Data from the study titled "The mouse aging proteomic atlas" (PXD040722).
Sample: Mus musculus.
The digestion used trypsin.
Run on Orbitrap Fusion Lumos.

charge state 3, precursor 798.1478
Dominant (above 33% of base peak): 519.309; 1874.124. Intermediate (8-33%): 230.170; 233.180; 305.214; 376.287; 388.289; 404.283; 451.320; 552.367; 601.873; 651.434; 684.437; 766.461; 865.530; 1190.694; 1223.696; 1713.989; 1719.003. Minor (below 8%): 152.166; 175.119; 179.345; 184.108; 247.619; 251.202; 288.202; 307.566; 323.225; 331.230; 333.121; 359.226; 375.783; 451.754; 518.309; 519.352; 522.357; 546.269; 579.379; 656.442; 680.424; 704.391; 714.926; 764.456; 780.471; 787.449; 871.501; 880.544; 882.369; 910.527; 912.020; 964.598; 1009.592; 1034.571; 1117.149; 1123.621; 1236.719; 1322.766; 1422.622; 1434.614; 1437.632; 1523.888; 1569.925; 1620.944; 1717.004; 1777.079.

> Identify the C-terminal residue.
K, that is, lysine.

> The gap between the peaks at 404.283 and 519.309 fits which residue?
The match is aspartate (D): gap 115.026, residue mass 115.027.

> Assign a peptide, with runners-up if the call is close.
[+304.2071]-VDPPGK[+304.2071]PEVVDVTK[+304.2071] [0.99]

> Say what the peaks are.
519.309 (b(2)), 1874.124 (y(12)), 451.320 (y(1)), 1190.694 (y(8)), 305.214 (intact tag), 552.367 (y(2)), 404.283 (b(1)), 766.461 (y(4)), 684.437 (internal PPGK[+304.2071]), 601.873 (b(6)++), 651.434 (y(3)), 376.287 (a(1)), 865.530 (y(5)), 964.598 (y(6)), 764.456 (b(9)++), 910.527 (internal PPGK[+304.2071]PE), 1777.079 (y(11)), 871.501 (b(11)++), 714.926 (b(8)++)